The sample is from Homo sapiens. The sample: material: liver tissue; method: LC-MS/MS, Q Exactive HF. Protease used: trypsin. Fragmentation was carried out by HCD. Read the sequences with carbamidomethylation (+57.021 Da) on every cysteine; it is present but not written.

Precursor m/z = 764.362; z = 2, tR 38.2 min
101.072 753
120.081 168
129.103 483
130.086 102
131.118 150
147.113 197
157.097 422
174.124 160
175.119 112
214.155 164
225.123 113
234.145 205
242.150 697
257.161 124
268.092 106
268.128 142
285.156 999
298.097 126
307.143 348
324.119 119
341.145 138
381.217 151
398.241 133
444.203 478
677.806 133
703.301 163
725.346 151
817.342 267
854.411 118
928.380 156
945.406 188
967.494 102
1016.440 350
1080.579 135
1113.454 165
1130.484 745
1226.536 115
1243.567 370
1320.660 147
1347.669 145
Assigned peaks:
147.11 → y1
307.14 → y2
444.20 → y3
703.30 → y5
817.34 → y6
945.41 → y7
1016.44 → y8
1130.48 → y9
1243.57 → y10
157.10 → b1
285.16 → b2
398.24 → b3
130.09 → y1-NH3
928.38 → y7-NH3
1113.45 → y9-NH3
1226.54 → y10-NH3
677.81 → y11-NH3 2+
268.13 → b2-NH3
381.22 → b3-NH3
129.10 → a1
257.16 → a2
214.16 → internal QI-CO
242.15 → internal QI
298.10 → internal HC
101.07 → immonium Q
Peptide call: (carb)-LQINAQNCVHCK, probability 99%
Modifications: carbamylation on the N-terminus; Molecular formula: C61H102N22O20S2; Theoretical neutral mass: 1526.7082 Da; Explained intensity: 79%; Backbone bonds with an ion: 10 of 11; Protein match: Electron transfer flavoprotein-ubiquinone oxidoreductase, mitochondrial (ETFDH, Q16134); Location: 579-590; Species: Homo sapiens; Residues the ladder does not order: C8-V9